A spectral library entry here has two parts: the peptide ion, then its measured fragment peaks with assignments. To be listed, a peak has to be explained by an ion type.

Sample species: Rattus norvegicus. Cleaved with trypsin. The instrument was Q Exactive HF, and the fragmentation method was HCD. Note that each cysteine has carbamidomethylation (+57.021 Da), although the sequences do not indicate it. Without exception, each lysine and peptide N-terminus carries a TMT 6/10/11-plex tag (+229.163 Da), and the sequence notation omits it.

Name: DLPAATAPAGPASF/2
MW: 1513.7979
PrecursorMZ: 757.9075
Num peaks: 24
120.081 15 F immonium
226.119 53 internal PAG
230.171 42 intact tag
253.118 16 y2
256.130 19 internal PAS
297.156 8 internal APAG
313.151 19 internal GPAS
345.197 21 b1
394.210 25 internal PAGPA
421.208 27 y4
430.287 9 a2
458.282 45 b2
478.230 24 y5
481.243 13 internal PAGPAS
626.377 21 b4
646.315 47 y7
697.410 36 b5
780.446 25 b6-H2O
798.458 56 b6
841.502 10 a7
851.483 35 b7-H2O
869.495 100 b7
1037.586 22 b9
1094.607 29 b10
ID confidence: near certain, 99%

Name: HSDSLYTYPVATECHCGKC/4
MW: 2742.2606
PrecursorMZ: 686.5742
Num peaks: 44
110.072 5 H immonium
136.076 98 Y immonium
169.134 25 internal PV-CO
197.129 15 internal PV
230.171 14 intact tag
237.124 10 internal YT-CO
247.108 9 internal YT-H2O
265.119 6 internal YT
268.166 9 internal PVA
319.659 9 b4-H2O 2+
328.664 17 b4 2+
360.192 4 internal YPV
367.230 5 b1
376.201 12 b5-H2O 2+
385.206 14 b5 2+
445.712 5 y5 2+
466.739 8 b6 2+
508.257 46 b7-H2O 2+
516.571 12 y11 3+
517.260 11 b7 2+
525.730 9 y6 2+
569.289 14 b3
593.330 17 y3
638.309 8 b4-H2O
640.774 17 y8 2+
656.318 24 b4
667.283 6 y9-H2O 2+
676.293 42 y9 2+
725.828 19 y10 2+
741.411 9 a5
751.395 7 b5-H2O
753.360 20 y4
765.347 7 y11-H2O 2+
769.406 48 b5
774.353 100 y11 2+
855.883 10 y12 2+
890.419 12 y5
932.467 15 b6
1015.506 20 b7-H2O
1033.517 10 b7
1050.454 9 y6
1179.489 5 y7
1280.529 4 y8
1351.577 4 y9
ID confidence: near certain, 99%

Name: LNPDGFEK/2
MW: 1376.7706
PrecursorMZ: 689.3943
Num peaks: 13
120.081 26 F immonium
230.171 100 intact tag
315.260 14 a1
343.255 30 b1
376.276 69 y1
457.298 39 b2
505.322 8 y2
669.377 25 b4
709.409 33 y4
921.488 29 y6
1002.518 6 b7
1018.505 5 y7-NH3
1035.533 15 y7
ID confidence: very likely, 95%

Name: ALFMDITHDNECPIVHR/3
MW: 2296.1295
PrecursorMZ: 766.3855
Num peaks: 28
110.072 100 H immonium
120.081 16 F immonium
175.119 41 y1
230.171 45 intact tag
253.093 9 internal HD
301.209 9 b1
312.179 14 y2
411.248 8 y3
414.290 7 b2
561.362 13 b3
621.385 22 y5
637.326 23 b9 2+
638.799 19 y10 2+
692.404 7 b4
694.347 8 b10 2+
758.872 11 b11 2+
760.384 12 precursor-H2O 3+
760.714 21 precursor-NH3 3+
781.416 17 y6
807.430 57 b5
838.888 7 b12 2+
910.462 10 y7
920.512 21 b6
1003.551 9 b7-H2O
1021.564 23 b7
1024.502 18 y8
1139.529 28 y9
1276.592 10 y10
ID confidence: near certain, 99%